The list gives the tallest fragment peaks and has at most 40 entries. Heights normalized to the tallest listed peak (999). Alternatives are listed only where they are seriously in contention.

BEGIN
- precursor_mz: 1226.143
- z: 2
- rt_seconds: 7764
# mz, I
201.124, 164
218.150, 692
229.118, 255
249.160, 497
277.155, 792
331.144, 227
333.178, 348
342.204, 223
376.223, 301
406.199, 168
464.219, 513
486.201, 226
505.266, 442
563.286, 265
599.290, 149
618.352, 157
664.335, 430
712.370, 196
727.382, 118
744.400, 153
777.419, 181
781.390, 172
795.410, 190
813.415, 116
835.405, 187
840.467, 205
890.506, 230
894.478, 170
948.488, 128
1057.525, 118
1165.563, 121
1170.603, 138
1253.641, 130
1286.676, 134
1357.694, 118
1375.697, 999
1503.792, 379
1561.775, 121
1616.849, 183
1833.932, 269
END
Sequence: YLVELGC(+57.02)IKPLC(+57.02)DLLTVMDAK
Confidence: 99%
Next best: -
Chemical formula: C109H183N25O32S3
Explained intensity: 84%
Backbone bonds with an ion: 15 of 20
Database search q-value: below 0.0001
Protein: Importin subunit alpha-5 (Kpna1, Q60960)
Protein's organism: Mus musculus
Residues whose order the peaks leave open: Y1-L2, G6-C7, P10-L11, C12-D13, A20-K21
Fragment annotation: y12 at 1375.70 | b2 at 277.16 | y2 at 218.15 | y4 at 464.22 | a2 at 249.16 | b4 at 505.27 | y6 at 664.34 | y13 at 1503.79 | y3 at 333.18 | b3 at 376.22 | y16 at 1833.93 | y5 at 563.29 | int VE at 229.12 | y8 at 890.51 | int LGC(+57.02) at 331.14 | int PLC(+57.02)D at 486.20 | int LVE at 342.20 | int PLC(+57.02)DLL at 712.37 | b7 at 835.41 | y7 at 777.42 | b13^2 at 781.39 | b15^2 at 894.48 | y2-NH3 at 201.12 | b5 at 618.35 | int PLC(+57.02)DL at 599.29 | b8 at 948.49 | y10 at 1165.56 | b13 at 1561.78 | y12-H2O at 1357.69

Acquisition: Sample origin: Mus musculus. Sample conditions: genotype: wild type. Cleavage enzyme: trypsin. These are HCD spectra.